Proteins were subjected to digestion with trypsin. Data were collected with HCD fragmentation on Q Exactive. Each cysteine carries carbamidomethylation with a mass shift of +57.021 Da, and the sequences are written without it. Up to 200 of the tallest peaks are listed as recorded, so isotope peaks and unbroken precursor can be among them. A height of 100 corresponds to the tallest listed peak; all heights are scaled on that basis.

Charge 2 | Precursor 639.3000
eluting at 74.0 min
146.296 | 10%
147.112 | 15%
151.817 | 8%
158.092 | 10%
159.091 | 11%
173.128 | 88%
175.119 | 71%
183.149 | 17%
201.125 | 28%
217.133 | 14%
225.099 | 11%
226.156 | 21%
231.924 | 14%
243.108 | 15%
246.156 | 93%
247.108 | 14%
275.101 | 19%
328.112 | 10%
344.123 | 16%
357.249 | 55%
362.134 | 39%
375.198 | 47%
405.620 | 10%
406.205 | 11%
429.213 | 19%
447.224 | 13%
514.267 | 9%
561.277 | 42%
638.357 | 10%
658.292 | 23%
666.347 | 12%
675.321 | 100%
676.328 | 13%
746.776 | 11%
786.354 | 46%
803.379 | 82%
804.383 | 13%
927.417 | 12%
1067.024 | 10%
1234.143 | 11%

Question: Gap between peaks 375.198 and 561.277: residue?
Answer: They sit 186.079 apart, and that matches tryptophan (W) (residue mass 186.079).

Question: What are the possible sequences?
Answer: [Gln->pyro-Glu]-QYSLQNWEAR, probability 99%

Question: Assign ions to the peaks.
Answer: 175.119 (y1), 246.156 (y2), 375.198 (y3), 561.277 (y4), 675.321 (y5), 803.379 (y6), 275.101 (b2), 362.134 (b3), 158.092 (y1-NH3), 658.292 (y5-NH3), 786.354 (y6-NH3), 344.123 (b3-H2O), 247.108 (a2), 173.128 (int. SL-CO), 201.125 (int. SL), 243.108 (int. QN), 159.091 (imm(W)), 676.328 (y5 isotope), 804.383 (y6 isotope)

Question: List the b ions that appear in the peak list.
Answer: b2 and b3.